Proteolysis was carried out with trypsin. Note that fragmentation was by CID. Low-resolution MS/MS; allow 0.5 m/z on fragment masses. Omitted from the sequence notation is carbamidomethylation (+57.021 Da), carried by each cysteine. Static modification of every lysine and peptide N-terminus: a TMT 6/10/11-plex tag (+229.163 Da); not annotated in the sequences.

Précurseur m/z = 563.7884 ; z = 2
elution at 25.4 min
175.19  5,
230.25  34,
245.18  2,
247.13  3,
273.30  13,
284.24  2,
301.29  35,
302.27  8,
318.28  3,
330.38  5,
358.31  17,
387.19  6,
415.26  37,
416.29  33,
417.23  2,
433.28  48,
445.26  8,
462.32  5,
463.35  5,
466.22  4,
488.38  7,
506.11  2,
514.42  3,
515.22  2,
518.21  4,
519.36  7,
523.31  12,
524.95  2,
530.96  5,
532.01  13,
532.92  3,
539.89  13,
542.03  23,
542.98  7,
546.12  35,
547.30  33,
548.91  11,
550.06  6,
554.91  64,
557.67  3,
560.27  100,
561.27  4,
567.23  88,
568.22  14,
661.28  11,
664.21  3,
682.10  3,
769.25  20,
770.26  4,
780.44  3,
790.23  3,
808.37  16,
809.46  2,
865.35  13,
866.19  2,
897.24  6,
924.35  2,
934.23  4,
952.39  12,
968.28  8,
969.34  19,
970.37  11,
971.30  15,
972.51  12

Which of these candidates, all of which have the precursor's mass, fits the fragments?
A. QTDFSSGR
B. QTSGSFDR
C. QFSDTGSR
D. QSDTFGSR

Answer: D

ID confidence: 0.99
Labelled peaks: 175.19 = y1; 284.24 = y5²⁺; 358.31 = b1; 445.26 = b2; 466.22 = y4; 554.91 = precursor-H2O²⁺; 560.27 = b3; 561.27 = b3 iso1; 567.23 = y5; 568.22 = y5 iso1; 661.28 = b4; 664.21 = y6-H2O; 769.25 = y7; 770.26 = y7 iso1; 808.37 = b5; 809.46 = b5 iso1; 865.35 = b6; 866.19 = b6 iso1; 952.39 = b7